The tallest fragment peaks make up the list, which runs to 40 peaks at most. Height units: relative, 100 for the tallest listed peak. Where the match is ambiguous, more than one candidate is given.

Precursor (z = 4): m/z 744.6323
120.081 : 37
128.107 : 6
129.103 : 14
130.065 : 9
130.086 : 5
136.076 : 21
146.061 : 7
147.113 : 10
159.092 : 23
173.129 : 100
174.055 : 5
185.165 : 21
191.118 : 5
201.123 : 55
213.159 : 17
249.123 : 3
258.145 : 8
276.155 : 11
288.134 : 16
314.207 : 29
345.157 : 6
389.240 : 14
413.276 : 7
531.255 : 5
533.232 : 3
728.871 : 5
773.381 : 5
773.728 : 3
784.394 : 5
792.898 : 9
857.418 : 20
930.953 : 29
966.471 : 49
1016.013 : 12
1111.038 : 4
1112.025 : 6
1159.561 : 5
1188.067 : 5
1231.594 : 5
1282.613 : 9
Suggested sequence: SIIVTSGPW(kyn)VAFEQSNFRGEMFVLEK, 0.90
Mods: oxidation to kynurenine on W9; Elemental formula: C136H207N33O40S; Error: +3.4 ppm; Species: Bos taurus; Precursor neutral mass: 2974.500 Da; Residues whose order the peaks leave open: S1-I2, S6-G7, S15-V23
Fragment assignments:
120.081	imm F
129.103	y1-H2O
130.086	y1-NH3
147.113	y1
159.092	imm W
173.129	a2
185.165	internal IV-CO
201.123	b2
213.159	internal IV
258.145	y2-H2O
276.155	y2
288.134	internal PW(kyn)
314.207	b3
345.157	internal GPW(kyn)
389.240	y3
413.276	b4
728.871	y12^2+
773.381	y19^3+
792.898	y13^2+
857.418	y14^2+
930.953	y15^2+
966.471	y16^2+
1016.013	y17^2+
1111.038	y18^2+
1159.561	y19^2+
1231.594	y21^2+

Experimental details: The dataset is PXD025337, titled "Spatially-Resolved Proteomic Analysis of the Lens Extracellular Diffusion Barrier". Origin (species): Bos taurus. Laser capture microdissection of three cortical regions; soluble and insoluble fractions prepared; reduction, alkylation, Lys-C/trypsin digestion; LC-MS/MS on Q Exactive Plus. The sample: material: lens cortex (laser capture microdissected). For digestion, trypsin was used. Mass spectrometer Q Exactive Plus, fragmentation HCD.